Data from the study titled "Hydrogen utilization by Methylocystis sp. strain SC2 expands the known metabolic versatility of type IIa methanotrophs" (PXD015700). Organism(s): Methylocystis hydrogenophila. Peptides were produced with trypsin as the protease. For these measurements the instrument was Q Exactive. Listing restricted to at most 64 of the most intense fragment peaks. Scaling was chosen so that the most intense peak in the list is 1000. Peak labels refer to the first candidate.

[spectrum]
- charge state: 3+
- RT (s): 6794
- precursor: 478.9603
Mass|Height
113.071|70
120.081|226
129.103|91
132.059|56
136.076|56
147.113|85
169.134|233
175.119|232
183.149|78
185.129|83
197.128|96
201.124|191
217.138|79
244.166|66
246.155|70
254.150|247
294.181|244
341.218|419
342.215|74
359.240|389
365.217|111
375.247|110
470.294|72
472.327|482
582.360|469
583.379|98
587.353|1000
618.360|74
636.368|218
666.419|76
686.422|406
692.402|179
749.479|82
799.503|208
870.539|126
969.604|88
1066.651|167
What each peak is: 175.119 (y1), 246.155 (y2), 359.240 (y3), 472.327 (y4), 587.353 (y5), 294.181 (y5++), 686.422 (y6), 799.503 (y7), 870.539 (y8), 969.604 (y9), 1066.651 (y10), 582.360 (y11++), 636.368 (b7), 342.215 (y3-NH3), 254.150 (b3-H2O), 618.360 (b7-H2O), 244.166 (a3), 169.134 (int. PV-CO), 185.129 (int. AL), 197.128 (int. PV), 365.217 (int. PPVA)
Proposed sequence: GTLPPVALVDIIAR [0.99]
Modifications: none
Molecular formula: C66H115N17O18
Calculated mass: 1433.8606 Da
Error: -1.1 ppm
Intensity explained: 72%
Bond coverage: 11 of 13
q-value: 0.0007
Residues the ladder does not order: G1-L3